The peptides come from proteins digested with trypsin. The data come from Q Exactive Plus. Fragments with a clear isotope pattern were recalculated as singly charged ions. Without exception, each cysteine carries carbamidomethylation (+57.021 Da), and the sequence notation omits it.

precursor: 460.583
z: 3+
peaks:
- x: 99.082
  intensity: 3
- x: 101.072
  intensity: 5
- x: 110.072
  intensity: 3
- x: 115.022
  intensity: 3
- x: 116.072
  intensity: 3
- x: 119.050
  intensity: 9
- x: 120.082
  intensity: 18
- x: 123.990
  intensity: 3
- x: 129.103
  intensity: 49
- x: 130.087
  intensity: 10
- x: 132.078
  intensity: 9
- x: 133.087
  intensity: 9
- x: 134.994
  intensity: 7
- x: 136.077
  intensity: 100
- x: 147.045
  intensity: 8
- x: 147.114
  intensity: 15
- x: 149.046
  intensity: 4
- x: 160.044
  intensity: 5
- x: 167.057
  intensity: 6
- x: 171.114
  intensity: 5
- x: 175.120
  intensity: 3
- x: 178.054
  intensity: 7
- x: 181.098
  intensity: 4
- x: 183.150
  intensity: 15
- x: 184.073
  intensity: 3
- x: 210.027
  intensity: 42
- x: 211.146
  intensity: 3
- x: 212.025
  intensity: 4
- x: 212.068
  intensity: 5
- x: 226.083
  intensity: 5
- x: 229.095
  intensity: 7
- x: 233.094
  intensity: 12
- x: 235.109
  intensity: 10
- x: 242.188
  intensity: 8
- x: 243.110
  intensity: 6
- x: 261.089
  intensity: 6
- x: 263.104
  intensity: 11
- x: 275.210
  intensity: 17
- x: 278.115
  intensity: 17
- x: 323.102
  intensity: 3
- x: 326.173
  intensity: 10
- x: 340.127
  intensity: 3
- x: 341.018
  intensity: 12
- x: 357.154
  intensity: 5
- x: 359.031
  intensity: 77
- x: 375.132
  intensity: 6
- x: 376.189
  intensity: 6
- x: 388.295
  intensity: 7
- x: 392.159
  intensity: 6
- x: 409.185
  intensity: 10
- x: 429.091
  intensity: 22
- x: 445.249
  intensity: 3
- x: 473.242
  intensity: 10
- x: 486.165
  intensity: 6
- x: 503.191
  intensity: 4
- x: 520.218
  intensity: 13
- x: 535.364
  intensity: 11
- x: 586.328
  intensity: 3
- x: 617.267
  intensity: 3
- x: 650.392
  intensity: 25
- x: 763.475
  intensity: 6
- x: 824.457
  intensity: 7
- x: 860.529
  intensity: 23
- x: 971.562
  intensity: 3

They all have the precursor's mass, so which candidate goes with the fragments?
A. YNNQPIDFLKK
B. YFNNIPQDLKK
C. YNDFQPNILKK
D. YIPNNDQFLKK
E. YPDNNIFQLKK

A; YNNQPIDFLKK.

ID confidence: 0.99
Matched peaks: immonium Q (101.07); immonium F (120.08); y_1-H2O (129.10); y_1-NH3 (130.09); immonium Y (136.08); y_1 (147.11); b_2-NH3 (261.09); y_2 (275.21); b_2 (278.12); PID internal (326.17); NNQ internal (357.15); b_3-NH3 (375.13); IDF internal (376.19); y_3 (388.30); b_3 (392.16); PIDF internal (473.24); b_4-NH3 (503.19); b_4 (520.22); y_4 (535.36); PIDFL internal (586.33); b_5 (617.27); y_5 (650.39); y_6 (763.48); y_7 (860.53); y_8-NH3 (971.56)